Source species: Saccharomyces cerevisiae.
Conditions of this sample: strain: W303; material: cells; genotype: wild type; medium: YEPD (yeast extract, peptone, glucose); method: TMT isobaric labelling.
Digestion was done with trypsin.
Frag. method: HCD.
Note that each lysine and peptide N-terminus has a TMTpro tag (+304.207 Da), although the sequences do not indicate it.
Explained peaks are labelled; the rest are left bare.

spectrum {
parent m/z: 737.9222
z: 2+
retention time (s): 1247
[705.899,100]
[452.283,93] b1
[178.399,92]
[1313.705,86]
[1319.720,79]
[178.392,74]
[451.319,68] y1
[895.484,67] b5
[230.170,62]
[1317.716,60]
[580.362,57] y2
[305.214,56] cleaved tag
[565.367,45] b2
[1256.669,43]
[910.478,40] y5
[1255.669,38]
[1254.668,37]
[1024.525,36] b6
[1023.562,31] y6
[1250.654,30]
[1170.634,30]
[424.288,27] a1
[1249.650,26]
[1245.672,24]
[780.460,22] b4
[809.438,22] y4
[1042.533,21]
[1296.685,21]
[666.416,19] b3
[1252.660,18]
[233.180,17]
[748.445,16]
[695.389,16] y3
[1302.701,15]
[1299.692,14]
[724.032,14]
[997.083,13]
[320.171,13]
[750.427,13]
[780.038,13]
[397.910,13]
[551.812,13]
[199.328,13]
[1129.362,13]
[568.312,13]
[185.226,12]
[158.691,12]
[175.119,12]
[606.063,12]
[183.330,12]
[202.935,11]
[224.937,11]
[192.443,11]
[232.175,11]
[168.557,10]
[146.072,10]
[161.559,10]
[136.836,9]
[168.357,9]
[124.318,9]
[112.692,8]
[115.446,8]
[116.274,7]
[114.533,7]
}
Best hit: FLTNDEK
Conf.: 0.99
Runners-up: n/a
Elemental formula: C54[13C]14H109N11[15N]4O20; Monoisotopic mass: 1473.8324 Da; Precursor error: -1.8 ppm; Bonds covered: 6 of 6; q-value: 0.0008; Source protein: Cysteine--tRNA ligase (YNL247W, P53852); Organism: Saccharomyces cerevisiae; Measured neutral mass: 1473.830 Da; Stretches of unproven order: none